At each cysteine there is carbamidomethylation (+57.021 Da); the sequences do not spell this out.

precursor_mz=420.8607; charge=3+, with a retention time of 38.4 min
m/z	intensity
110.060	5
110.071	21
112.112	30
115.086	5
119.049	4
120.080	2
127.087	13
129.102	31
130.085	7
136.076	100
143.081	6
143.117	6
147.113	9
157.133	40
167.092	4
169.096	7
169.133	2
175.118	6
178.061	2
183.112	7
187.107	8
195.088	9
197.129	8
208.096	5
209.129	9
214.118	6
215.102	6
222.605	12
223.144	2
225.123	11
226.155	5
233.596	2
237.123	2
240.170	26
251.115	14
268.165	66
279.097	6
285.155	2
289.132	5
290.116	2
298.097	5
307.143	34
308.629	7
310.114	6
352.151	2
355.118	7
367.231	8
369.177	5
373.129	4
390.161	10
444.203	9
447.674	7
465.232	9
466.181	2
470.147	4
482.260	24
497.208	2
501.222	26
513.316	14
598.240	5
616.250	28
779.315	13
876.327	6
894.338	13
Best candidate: [Delta:H(2)C(2)]-IQVDYDGHCK - strong, 90%
Calculated mass: 1259.5605 Da
Cleavages seen: 8 of 9
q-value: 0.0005
Protein match: Follistatin-related protein 1 (FSTL1, Q12841)
Precursor neutral mass: 1259.560 Da
Order not shown by the fragments: I1-Q2
Peak annotations: 110.071 imm(H); 112.112 a1; 129.102 y1-H2O; 130.085 y1-NH3; 136.076 imm(Y); 147.113 y1; 167.092 internal-GH-CO; 187.107 internal-VD-CO; 195.088 internal-GH; 215.102 internal-VD; 222.605 y3 2+; 240.170 a2; 251.115 y4 2+; 268.165 b2; 279.097 internal-DY; 289.132 y2-H2O; 290.116 y2-NH3; 298.097 internal-HC; 307.143 y2; 308.629 y5 2+; 310.114 internal-DGH; 355.118 internal-GHC; 367.231 b3; 390.161 y6 2+; 444.203 y3; 447.674 y7 2+; 465.232 b4-NH3; 470.147 internal-DGHC; 482.260 b4; 497.208 y8 2+; 501.222 y4; 598.240 y5-H2O; 616.250 y5; 779.315 y6; 876.327 y7-H2O; 894.338 y7

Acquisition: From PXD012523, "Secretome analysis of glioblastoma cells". Taxonomy: Homo sapiens. The study asks which proteins glioblastoma cells secrete under hypoxia in a PERK-dependent way. Conditioned serum-free media from LN308 cells were collected after 72 h under hypoxia or normoxia, with or without the PERK inhibitor GSK2606414, and analysed by label-free shotgun proteomics. Conditioned medium filtered and concentrated (10 kDa), ethanol-precipitated, trypsin in-solution digest, SPE desalting; 1 µg peptide on nano-RSLC C18 50 cm, 180 min gradient, Q Exactive Plus, DDA top15 HCD. Digestion was done with trypsin. MS2 fragmentation method: HCD.